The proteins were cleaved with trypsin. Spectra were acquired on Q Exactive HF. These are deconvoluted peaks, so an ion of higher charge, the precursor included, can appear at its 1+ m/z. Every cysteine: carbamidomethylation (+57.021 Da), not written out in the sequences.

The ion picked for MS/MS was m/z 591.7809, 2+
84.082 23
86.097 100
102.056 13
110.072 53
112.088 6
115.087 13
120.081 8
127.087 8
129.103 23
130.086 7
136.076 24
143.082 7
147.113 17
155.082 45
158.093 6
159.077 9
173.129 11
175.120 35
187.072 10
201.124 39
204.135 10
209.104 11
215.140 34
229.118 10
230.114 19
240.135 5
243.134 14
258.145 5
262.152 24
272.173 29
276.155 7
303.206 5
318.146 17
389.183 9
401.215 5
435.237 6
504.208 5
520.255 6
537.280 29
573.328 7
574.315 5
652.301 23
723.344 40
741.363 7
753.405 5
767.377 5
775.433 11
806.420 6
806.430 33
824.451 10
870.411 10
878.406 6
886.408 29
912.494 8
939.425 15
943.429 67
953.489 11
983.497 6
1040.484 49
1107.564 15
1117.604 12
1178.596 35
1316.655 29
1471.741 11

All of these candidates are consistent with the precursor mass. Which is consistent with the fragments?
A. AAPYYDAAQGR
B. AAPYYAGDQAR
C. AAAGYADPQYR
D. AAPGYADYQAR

D, sequence AAPGYADYQAR.

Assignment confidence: high, 99%
Annotation: 112.088 immonium R-NH3, 115.087 a(2), 136.076 immonium Y, 143.082 b(2), 158.093 y(1)-NH3, 175.120 y(1), 240.135 b(3), 318.146 y(5)-NH3 2+, 389.183 int. APGY, 504.208 int. PGYAD, 520.255 y(4)-NH3, 537.280 y(4), 652.301 y(5), 723.344 y(6), 886.408 y(7), 943.429 y(8), 1040.484 y(9)